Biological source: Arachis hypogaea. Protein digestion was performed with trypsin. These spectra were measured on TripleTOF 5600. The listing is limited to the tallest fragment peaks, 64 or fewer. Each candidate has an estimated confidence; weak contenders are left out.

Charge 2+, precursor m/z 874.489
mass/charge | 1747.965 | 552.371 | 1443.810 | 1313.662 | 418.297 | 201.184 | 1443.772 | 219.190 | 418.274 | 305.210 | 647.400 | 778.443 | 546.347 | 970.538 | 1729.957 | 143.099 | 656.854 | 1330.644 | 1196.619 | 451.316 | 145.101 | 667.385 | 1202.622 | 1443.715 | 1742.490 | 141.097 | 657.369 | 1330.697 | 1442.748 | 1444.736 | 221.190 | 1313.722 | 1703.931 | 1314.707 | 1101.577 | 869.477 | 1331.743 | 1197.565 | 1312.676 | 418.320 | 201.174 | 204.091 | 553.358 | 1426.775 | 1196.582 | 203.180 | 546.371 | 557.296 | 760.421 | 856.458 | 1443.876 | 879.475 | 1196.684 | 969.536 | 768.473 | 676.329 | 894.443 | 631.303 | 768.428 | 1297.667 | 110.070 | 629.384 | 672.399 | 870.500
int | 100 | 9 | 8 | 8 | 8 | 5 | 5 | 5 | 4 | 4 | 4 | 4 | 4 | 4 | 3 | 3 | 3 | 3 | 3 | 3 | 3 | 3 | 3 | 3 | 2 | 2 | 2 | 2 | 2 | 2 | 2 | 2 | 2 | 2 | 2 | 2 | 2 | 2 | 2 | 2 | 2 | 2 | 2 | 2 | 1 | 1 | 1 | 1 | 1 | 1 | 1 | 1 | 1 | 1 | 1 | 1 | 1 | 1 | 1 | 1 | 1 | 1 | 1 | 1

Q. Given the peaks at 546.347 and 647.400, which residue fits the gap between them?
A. Spacing 101.053 -> threonine (T), residue mass 101.048.

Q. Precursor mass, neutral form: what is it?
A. The calculation (m/z − 1.00728) × 2 returns 1746.963 Da.

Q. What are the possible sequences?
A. {"[iTRAQ8plex]-IQTMTTTDTK[iTRAQ8plex]": "firm"}

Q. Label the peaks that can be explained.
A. y1 (451.316), y2 (552.371), y3 (667.385), y4 (768.428), y5 (869.477), y6 (970.538), y7 (1101.577), y8 (1202.622), y9 (1330.697), b1 (418.297), b2 (546.347), b3 (647.400), b4 (778.443), b5 (879.475), b8 (1196.619), b9 (1297.667), y9-H2O (1312.676), y9-NH3 (1313.662), b3-H2O (629.384), b4-H2O (760.421), precursor (1747.965), intact tag (305.210)